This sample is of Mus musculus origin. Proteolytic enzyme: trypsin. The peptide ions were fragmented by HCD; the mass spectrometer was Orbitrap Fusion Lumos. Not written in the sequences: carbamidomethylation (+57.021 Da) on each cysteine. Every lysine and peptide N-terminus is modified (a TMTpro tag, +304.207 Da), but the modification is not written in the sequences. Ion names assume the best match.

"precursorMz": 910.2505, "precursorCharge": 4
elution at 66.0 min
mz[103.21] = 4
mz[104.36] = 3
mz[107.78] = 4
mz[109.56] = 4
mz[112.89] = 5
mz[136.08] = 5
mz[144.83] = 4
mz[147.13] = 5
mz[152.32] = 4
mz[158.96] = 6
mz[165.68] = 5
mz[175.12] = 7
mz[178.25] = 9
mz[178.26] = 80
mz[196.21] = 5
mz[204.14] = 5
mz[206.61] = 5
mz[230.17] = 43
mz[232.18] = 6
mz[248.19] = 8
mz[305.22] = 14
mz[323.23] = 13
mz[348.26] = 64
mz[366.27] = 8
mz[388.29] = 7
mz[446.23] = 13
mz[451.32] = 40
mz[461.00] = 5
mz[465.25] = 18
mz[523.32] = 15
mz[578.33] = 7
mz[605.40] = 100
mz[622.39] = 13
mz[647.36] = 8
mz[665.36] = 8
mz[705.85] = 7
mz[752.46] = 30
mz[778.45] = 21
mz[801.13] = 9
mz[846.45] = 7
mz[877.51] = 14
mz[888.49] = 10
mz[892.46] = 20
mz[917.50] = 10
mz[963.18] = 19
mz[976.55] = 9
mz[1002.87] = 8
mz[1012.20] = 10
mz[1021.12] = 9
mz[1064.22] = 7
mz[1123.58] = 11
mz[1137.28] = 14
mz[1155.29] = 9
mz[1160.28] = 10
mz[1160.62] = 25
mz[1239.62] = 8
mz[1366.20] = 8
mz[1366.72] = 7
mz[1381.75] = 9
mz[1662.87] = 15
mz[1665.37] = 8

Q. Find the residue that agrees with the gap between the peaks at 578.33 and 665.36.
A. Gap: 87.03 | Match: serine (S) | Residue mass: 87.03

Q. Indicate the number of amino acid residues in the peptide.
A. It has 21 residues.

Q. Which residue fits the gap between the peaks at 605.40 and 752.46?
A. The gap is 147.06, which matches phenylalanine (F), residue mass 147.07.

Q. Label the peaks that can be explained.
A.
m/z 451.32: y1
m/z 605.40: y3
m/z 752.46: y4
m/z 976.55: y6
m/z 1021.12: y10^2
m/z 465.25: b1
m/z 578.33: b2
m/z 665.36: b3
m/z 778.45: b4
m/z 877.51: b5
m/z 1123.58: b7
m/z 1366.72: b16-NH3^2
m/z 305.22: intact tag

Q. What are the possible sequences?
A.
1) CLSLVMDDETEAKKESHFPGK 99%

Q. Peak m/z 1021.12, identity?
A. You are looking at y10^2 at m/z 1021.12, which corresponds to the last 10 residues (AKKESHFPGK), charge 2+.

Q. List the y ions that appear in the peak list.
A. y1, y3, y4, y6 and y10.

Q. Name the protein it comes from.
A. Nexilin (Nexn, Q7TPW1), residues 157 to 177.